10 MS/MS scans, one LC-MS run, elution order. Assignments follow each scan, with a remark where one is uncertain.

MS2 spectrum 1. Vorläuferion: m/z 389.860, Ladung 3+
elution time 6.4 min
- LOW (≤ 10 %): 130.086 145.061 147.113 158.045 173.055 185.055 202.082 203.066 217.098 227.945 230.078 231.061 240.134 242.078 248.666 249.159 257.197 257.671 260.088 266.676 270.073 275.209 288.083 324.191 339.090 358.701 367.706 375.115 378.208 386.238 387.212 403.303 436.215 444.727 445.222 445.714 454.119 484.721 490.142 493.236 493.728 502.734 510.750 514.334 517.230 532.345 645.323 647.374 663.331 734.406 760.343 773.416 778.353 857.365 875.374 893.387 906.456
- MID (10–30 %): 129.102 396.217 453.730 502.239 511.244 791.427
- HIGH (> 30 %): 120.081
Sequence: FNDGSDEKKK
Est. probability: 0.99
Labelled peaks: {"147.113": "y(1)", "275.209": "y(2)", "403.303": "y(3)", "532.345": "y(4)", "266.676": "y(4) 2+", "647.374": "y(5)", "324.191": "y(5) 2+", "734.406": "y(6)", "367.706": "y(6) 2+", "791.427": "y(7)", "396.217": "y(7) 2+", "906.456": "y(8)", "453.730": "y(8) 2+", "510.750": "y(9) 2+", "129.102": "y(1)-H2O", "130.086": "y(1)-NH3", "257.197": "y(2)-H2O", "514.334": "y(4)-H2O", "257.671": "y(4)-H2O 2+", "358.701": "y(6)-H2O 2+", "773.416": "y(7)-H2O", "387.212": "y(7)-H2O 2+", "444.727": "y(8)-H2O 2+", "445.222": "y(8)-NH3 2+", "502.239": "y(9)-NH3 2+", "145.061": "int. GS", "173.055": "int. DG", "185.055": "int. SD-H2O", "202.082": "int. ND-CO", "203.066": "int. SD", "230.078": "int. ND", "242.078": "int. DGS-H2O", "260.088": "int. DGS", "375.115": "int. DGSD", "386.238": "int. EKK", "120.081": "Imm-F"}

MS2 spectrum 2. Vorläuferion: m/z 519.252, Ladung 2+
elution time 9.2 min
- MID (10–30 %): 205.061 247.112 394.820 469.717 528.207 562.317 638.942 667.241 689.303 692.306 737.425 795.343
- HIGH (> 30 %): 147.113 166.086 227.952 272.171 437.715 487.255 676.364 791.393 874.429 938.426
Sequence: VM(+15.99)DNNTTVK
Est. probability: 0.99
Labelled peaks: {"147.113": "y(1)", "562.317": "y(5)", "676.364": "y(6)", "791.393": "y(7)", "938.426": "y(8)", "469.717": "y(8) 2+", "247.112": "b(2)", "874.429": "y(8)-CH4SO", "437.715": "y(8)-CH4SO 2+", "487.255": "parent-CH4SO 2+"}

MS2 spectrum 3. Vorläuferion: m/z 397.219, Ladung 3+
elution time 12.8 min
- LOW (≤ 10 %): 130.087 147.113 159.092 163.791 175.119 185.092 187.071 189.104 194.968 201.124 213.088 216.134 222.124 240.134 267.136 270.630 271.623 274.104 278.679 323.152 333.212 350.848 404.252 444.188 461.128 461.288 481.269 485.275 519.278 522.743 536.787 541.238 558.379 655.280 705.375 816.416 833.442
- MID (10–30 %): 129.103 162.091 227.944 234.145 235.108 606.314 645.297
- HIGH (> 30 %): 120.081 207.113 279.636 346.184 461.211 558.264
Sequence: VEKQVSDAVSK
Est. probability: 0.90
Labelled peaks: {"147.113": "y(1)", "234.145": "y(2)", "333.212": "y(3)", "404.252": "y(4)", "519.278": "y(5)", "606.314": "y(6)", "705.375": "y(7)", "833.442": "y(8)", "481.269": "y(9) 2+", "485.275": "b(4)", "129.103": "y(1)-H2O", "130.087": "y(1)-NH3", "216.134": "y(2)-H2O", "816.416": "y(8)-NH3", "536.787": "y(10)-H2O 2+", "201.124": "a(2)"}
Probably mixed in: FSPDGNR, charge 2, m/z 396.69; its peaks: y(1) 175.119, b(2) 235.108, y(3) 346.184, y(4) 461.211, y(5) 558.264, y(6) 645.297

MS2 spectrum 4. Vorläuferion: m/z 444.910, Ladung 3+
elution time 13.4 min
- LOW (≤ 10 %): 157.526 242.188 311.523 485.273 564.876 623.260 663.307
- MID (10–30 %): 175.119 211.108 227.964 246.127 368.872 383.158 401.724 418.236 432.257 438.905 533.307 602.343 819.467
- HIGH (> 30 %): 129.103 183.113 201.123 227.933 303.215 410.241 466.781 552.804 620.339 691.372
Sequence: EVGDIKASTEKR
Est. probability: 0.99
Labelled peaks: {"175.119": "y(1)", "303.215": "y(2)", "432.257": "y(3)", "533.307": "y(4)", "620.339": "y(5)", "691.372": "y(6)", "819.467": "y(7)", "410.241": "y(7) 2+", "466.781": "y(8) 2+", "552.804": "y(10) 2+", "368.872": "y(10) 3+", "602.343": "y(11) 2+", "401.724": "y(7)-NH3 2+", "211.108": "b(2)-H2O", "383.158": "b(4)-H2O", "201.123": "a(2)", "438.905": "parent-H2O 3+", "242.188": "int. IK"}

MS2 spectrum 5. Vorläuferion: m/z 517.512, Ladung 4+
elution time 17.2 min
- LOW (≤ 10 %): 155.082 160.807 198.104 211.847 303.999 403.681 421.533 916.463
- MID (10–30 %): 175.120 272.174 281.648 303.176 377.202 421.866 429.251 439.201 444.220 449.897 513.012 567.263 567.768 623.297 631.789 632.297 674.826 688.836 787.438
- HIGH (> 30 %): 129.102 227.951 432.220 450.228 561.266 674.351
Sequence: QAGRGHSEAKEEILEEQR
Est. probability: 0.90
Labelled peaks: {"175.120": "y(1)", "303.176": "y(2)", "432.220": "y(3)", "561.266": "y(4)", "674.351": "y(5)", "787.438": "y(6)", "916.463": "y(7)", "450.228": "y(7)-NH3 2+", "403.681": "b(8)-NH3 2+", "439.201": "b(9)-NH3 2+", "567.768": "b(11)-NH3 2+", "631.789": "b(12)-H2O 2+", "632.297": "b(12)-NH3 2+", "688.836": "b(13)-NH3 2+", "513.012": "parent-H2O 4+"}

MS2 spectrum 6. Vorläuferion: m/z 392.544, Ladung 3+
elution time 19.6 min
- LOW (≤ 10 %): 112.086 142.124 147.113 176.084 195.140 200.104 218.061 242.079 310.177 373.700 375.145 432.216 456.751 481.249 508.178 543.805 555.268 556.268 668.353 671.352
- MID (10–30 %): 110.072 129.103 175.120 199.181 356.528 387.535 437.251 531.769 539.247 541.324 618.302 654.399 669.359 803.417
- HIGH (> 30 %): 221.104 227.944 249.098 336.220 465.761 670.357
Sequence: LTGTGKWEGAR
Est. probability: 0.90
Labelled peaks: {"175.120": "y(1)", "432.216": "y(4)", "618.302": "y(5)", "373.700": "y(6) 2+", "803.417": "y(7)", "481.249": "y(9) 2+", "531.769": "y(10) 2+", "112.086": "Imm-R-NH3"}

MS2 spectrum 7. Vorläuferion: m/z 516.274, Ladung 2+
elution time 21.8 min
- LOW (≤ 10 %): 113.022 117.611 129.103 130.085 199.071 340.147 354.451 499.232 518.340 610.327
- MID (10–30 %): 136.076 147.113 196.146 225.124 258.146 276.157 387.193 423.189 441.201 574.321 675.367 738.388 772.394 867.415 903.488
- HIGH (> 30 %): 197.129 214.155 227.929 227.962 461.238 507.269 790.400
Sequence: QLDTLGQEK
Est. probability: 0.99
Labelled peaks: {"147.113": "y(1)", "276.157": "y(2)", "461.238": "y(4)", "574.321": "y(5)", "675.367": "y(6)", "790.400": "y(7)", "903.488": "y(8)", "129.103": "y(1)-H2O", "130.085": "y(1)-NH3", "258.146": "y(2)-H2O", "387.193": "y(3)-NH3", "772.394": "y(7)-H2O", "225.124": "b(2)-NH3", "340.147": "b(3)-NH3", "441.201": "b(4)-NH3", "610.327": "b(6)-H2O", "738.388": "b(7)-H2O", "867.415": "b(8)-H2O", "214.155": "a(2)", "507.269": "parent-H2O 2+"}

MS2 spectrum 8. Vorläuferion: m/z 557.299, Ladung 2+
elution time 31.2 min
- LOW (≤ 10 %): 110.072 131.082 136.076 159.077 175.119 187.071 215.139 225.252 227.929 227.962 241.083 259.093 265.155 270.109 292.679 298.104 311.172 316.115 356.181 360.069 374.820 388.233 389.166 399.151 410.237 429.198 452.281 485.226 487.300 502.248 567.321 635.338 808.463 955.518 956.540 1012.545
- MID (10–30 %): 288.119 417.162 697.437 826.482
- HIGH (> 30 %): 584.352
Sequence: ASEELPALGAR
Est. probability: 0.75
Labelled peaks: {"175.119": "y(1)", "487.300": "y(5)", "584.352": "y(6)", "292.679": "y(6) 2+", "697.437": "y(7)", "826.482": "y(8)", "955.518": "y(9)", "159.077": "b(2)", "288.119": "b(3)", "417.162": "b(4)", "567.321": "y(6)-NH3", "808.463": "y(8)-H2O", "270.109": "b(3)-H2O", "399.151": "b(4)-H2O", "131.082": "a(2)", "389.166": "a(4)", "241.083": "int. EE-H2O", "259.093": "int. EE", "410.237": "int. PALGA"}

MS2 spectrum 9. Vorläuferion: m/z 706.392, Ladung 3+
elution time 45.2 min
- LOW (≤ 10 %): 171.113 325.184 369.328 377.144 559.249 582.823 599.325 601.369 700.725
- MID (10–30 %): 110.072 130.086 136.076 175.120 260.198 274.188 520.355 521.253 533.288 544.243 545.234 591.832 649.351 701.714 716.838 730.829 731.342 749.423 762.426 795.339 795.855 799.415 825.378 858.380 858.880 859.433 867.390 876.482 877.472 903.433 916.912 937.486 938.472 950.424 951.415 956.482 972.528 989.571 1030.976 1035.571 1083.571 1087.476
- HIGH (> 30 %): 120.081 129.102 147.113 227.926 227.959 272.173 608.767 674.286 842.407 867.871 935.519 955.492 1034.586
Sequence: QDLVRDDIKVSVNDFIIK
Est. probability: 0.90
Labelled peaks: {"147.113": "y(1)", "260.198": "y(2)", "520.355": "y(4)", "749.423": "y(6)", "935.519": "y(8)", "1034.586": "y(9)", "842.407": "b(7)", "955.492": "b(8)", "1083.571": "b(9)", "591.832": "b(10) 2+", "799.415": "b(14) 2+", "129.102": "y(1)-H2O", "130.086": "y(1)-NH3", "825.378": "b(7)-NH3", "937.486": "b(8)-H2O", "938.472": "b(8)-NH3", "533.288": "b(9)-H2O 2+", "582.823": "b(10)-H2O 2+", "700.725": "parent-NH3 3+", "377.144": "int. NDF", "120.081": "Imm-F"}

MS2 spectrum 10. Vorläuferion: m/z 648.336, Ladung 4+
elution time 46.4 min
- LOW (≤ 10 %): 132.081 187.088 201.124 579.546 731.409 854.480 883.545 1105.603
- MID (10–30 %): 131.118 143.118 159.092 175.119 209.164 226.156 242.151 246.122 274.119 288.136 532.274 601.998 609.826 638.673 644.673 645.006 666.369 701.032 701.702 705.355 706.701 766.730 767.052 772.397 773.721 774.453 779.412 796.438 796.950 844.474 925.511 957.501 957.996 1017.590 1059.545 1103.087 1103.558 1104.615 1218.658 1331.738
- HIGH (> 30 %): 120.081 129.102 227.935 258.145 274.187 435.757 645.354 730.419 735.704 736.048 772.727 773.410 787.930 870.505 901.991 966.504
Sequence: SGLQSWEDIDKLNSFPKLEEVR
Est. probability: 0.99
Labelled peaks: {"175.119": "y(1)", "274.187": "y(2)", "532.274": "y(4)", "645.354": "y(5)", "870.505": "y(7)", "435.757": "y(7) 2+", "1104.615": "y(9)", "1218.658": "y(10)", "609.826": "y(10) 2+", "1331.738": "y(11)", "666.369": "y(11) 2+", "730.419": "y(12) 2+", "787.930": "y(13) 2+", "844.474": "y(14) 2+", "901.991": "y(15) 2+", "966.504": "y(16) 2+", "644.673": "y(16) 3+", "1059.545": "y(17) 2+", "706.701": "y(17) 3+", "735.704": "y(18) 3+", "258.145": "b(3)", "779.412": "y(13)-NH3 2+", "957.501": "y(16)-H2O 2+", "957.996": "y(16)-NH3 2+", "226.156": "int. PK", "242.151": "int. LQ", "246.122": "int. SW-CO", "274.119": "int. SW", "120.081": "Imm-F", "159.092": "Imm-W", "645.006": "y(16) 3+ M+1"}

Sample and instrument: Organisms in this study: Mus musculus and Heterocephalus glaber. Experimental condition: extract: in-gel tryptic digest. Proteins were digested with trypsin. MS/MS on Orbitrap Exploris 480, fragmentation by HCD.